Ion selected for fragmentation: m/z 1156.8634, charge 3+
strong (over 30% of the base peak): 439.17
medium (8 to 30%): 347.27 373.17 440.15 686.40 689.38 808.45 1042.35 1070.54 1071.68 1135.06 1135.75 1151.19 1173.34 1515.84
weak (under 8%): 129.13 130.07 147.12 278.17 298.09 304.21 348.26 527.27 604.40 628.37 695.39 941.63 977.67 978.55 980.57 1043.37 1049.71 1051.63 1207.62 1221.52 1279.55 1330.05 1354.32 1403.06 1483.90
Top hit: FRC(diox)PEALFQPSFLGM(ox)ESCGIHETTFNSIMK
Est. probability: 0.30
Measured neutral mass: 3467.568 Da
Peak identities:
147.12	y1
278.17	y2
941.63	y8
1070.54	y9
1207.62	y10
604.40	y10++
689.38	y12++
1173.34	y21++
1403.06	y25++
1515.84	y27++
304.21	b2
439.17	b3
1221.52	b10
129.13	y1-H2O
373.17	y3-H2O
1151.19	p-H2O+++
440.15	b3 iso1

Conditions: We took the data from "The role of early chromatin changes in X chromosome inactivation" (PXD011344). Source species: Mus musculus. The sample: strain: TX1072 female embryonic stem cell line or derived clone; material: embryonic stem cell nuclear extract; extract: anti-FLAG immunoprecipitation, on-bead digest. The proteins were cleaved with trypsin. Recorded with HCD fragmentation (instrument: Orbitrap Fusion). Expect fragment mass errors of up to 0.5 m/z.